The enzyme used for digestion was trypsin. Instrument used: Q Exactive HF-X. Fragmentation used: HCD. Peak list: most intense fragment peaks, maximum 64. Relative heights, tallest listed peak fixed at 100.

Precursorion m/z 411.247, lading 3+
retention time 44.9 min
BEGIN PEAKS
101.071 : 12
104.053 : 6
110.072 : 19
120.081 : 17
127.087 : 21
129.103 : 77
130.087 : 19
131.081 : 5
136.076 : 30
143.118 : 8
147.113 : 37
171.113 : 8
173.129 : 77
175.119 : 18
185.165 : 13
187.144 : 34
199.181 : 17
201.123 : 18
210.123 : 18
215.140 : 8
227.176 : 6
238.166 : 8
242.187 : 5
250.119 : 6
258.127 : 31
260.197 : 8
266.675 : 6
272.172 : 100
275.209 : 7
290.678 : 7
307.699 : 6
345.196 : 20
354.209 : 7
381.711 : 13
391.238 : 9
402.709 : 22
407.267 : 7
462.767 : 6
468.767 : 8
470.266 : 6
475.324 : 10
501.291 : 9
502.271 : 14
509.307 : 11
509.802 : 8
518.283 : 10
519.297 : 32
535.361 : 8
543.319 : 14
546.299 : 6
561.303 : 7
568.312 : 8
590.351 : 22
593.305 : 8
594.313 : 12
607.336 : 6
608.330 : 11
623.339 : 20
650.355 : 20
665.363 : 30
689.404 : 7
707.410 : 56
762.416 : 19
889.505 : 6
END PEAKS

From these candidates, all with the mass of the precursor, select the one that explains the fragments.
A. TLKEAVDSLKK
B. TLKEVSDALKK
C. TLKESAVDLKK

A

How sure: very high, 99%
Peak assignments: y1 (147.11), y2 (275.21), y4 (475.32), y4²⁺ (238.17), y5 (590.35), y8 (889.51), y9²⁺ (509.31), b2 (215.14), b5 (543.32), y1-H2O (129.10), y1-NH3 (130.09), b9-H2O²⁺ (470.27), a2 (187.14)